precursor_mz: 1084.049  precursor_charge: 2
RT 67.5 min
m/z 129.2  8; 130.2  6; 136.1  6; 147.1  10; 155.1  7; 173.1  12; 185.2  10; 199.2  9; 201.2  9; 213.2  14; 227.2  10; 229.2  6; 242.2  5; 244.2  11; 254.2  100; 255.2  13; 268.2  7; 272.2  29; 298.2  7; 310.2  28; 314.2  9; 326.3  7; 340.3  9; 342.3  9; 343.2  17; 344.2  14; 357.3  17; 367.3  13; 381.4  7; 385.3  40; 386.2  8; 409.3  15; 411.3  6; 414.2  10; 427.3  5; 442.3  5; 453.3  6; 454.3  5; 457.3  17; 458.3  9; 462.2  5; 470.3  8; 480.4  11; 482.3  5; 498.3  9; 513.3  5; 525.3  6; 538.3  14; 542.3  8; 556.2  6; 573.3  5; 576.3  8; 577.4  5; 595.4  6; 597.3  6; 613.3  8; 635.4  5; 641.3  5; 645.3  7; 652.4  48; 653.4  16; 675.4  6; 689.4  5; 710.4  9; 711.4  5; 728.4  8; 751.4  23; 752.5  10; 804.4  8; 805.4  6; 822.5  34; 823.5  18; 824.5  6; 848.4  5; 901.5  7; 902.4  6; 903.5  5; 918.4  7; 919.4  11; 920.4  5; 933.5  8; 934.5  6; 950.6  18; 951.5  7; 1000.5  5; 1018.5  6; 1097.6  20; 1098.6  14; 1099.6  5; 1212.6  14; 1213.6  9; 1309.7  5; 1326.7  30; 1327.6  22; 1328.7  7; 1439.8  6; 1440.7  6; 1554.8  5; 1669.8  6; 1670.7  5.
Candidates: {"ATVLLDDINDFQAVNEVYK": 0.99}
PTMs: none | Elemental formula: C97H151N23O33 | Theoretical neutral mass: 2166.0845 Da | Cleavages seen: 17 of 18 | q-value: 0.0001 | Neutral mass: 2166.083 Da
What each peak is:
| m/z | ion |
|---|---|
| 147.1 | y1 |
| 310.2 | y2 |
| 409.3 | y3 |
| 538.3 | y4 |
| 652.4 | y5 |
| 751.4 | y6 |
| 822.5 | y7 |
| 950.6 | y8 |
| 1097.6 | y9 |
| 1212.6 | y10 |
| 1326.7 | y11 |
| 1439.8 | y12 |
| 1554.8 | y13 |
| 1669.8 | y14 |
| 173.1 | b2 |
| 272.2 | b3 |
| 385.3 | b4 |
| 498.3 | b5 |
| 613.3 | b6 |
| 728.4 | b7 |
| 129.2 | y1-H2O |
| 635.4 | y5-NH3 |
| 804.4 | y7-H2O |
| 933.5 | y8-NH3 |
| 1309.7 | y11-NH3 |
| 155.1 | b2-H2O |
| 254.2 | b3-H2O |
| 367.3 | b4-H2O |
| 480.4 | b5-H2O |
| 595.4 | b6-H2O |
| 710.4 | b7-H2O |
| 244.2 | a3 |
| 357.3 | a4 |
| 470.3 | a5 |
| 136.1 | immonium Y |
| 386.2 | b4 M+1 |
| 653.4 | y5 M+1 |
| 711.4 | b7-H2O M+1 |
| 752.5 | y6 M+1 |
| 934.5 | y8-NH3 M+1 |
| 951.5 | y8 M+1 |
| 1098.6 | y9 M+1 |
| 1213.6 | y10 M+1 |
| 1327.6 | y11 M+1 |
| 1440.7 | y12 M+1 |
| 1670.7 | y14 M+1 |

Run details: The specimen is from Exaiptasia diaphana. Sample details: material: host tissue fraction (symbionts removed). The proteins were cleaved with trypsin. These are HCD spectra acquired on Orbitrap Fusion Lumos. Expect fragment mass errors of up to 0.5 m/z.